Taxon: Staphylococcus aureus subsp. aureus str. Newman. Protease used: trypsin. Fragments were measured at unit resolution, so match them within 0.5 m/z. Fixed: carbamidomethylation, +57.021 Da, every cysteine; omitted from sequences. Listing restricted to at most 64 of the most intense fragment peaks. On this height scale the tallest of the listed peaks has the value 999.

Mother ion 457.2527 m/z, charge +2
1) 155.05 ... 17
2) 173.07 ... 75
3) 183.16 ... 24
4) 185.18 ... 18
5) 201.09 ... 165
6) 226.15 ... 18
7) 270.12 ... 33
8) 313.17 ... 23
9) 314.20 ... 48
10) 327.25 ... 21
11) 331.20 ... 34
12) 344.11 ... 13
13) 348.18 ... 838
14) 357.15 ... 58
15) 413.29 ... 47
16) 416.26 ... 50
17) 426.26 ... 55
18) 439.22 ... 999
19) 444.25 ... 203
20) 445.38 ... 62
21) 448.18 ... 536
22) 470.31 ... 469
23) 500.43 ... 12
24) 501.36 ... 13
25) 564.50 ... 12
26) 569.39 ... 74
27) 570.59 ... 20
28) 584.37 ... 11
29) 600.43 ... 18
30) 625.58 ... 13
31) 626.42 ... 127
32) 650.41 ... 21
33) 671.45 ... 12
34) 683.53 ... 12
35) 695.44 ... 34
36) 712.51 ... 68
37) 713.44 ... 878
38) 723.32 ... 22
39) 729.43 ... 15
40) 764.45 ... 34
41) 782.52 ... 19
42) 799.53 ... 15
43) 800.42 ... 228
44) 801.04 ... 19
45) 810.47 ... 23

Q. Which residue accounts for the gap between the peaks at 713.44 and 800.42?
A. Between the peaks lies a gap of 86.98, matching serine (S), for which the residue mass is 87.03.

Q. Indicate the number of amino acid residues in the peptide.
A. Residues: 9.

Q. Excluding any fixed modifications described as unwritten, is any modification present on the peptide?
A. Yes. Modification entry: a heavy SILAC label on R9.

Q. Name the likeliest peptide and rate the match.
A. ISSGVGVER[+10.0083]
Estimated confidence: 99%

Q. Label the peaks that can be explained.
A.
- 183.16: b2-H2O
- 185.18: y1
- 201.09: b2
- 270.12: b3-H2O
- 314.20: y2
- 327.25: b4-H2O
- 348.18: y7-H2O++
- 357.15: y7++
- 413.29: y3
- 416.26: a5
- 426.26: b5-H2O
- 444.25: b5
- 445.38: b5 M+1
- 448.18: precursor-H2O++
- 470.31: y4
- 569.39: y5
- 570.59: y5 M+1
- 626.42: y6
- 695.44: y7-H2O
- 713.44: y7
- 729.43: b8
- 800.42: y8